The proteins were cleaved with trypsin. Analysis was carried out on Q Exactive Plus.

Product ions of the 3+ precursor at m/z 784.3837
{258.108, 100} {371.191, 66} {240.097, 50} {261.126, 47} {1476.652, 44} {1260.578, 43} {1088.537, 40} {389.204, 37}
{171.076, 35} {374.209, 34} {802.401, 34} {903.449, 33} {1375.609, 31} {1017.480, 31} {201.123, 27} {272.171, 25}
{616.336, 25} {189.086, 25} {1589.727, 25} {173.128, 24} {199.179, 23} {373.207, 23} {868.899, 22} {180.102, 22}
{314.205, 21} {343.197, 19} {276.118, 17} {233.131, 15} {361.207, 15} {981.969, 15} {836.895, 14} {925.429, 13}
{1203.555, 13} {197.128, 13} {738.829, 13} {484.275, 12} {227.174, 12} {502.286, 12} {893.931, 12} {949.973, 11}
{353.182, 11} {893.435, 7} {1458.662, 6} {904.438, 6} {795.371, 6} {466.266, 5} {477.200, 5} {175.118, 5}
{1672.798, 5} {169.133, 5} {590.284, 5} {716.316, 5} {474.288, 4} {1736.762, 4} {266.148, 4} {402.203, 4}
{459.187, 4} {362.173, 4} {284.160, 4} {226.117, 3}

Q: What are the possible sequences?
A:
1) STSIIIM[Oxidation]LTDGDANTGESRPEK, 0.99

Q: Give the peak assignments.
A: 258.108 is b3-H2O, 371.191 is b4-H2O, 261.126 is internal IM[Oxidation], 1476.652 is y14, 1260.578 is y12, 1088.537 is y10, 389.204 is b4, 171.076 is b2-H2O, 374.209 is internal IIM[Oxidation], 802.401 is y7, 903.449 is y8, 1375.609 is y13, 1017.480 is y9, 201.123 is internal SI, 616.336 is y5, 189.086 is b2, 1589.727 is y15, 173.128 is internal SI-CO, 199.179 is internal II-CO, 373.207 is y3, 868.899 is y16 2+, 314.205 is internal SII, 276.118 is b3, 233.131 is internal IM[Oxidation]-CO, 361.207 is a4, 981.969 is y18 2+, 836.895 is y16-CH4SO 2+, 925.429 is y17 2+, 1203.555 is y11, 738.829 is y14 2+, 484.275 is b5-H2O, 227.174 is internal II, 502.286 is b5, 893.931 is y17-CH4SO 2+ iso1, 949.973 is y18-CH4SO 2+, 893.435 is y17-CH4SO 2+, 795.371 is y15 2+, 477.200 is internal M[Oxidation]LTD, 474.288 is a5, 1736.762 is y16, 362.173 is internal M[Oxidation]LT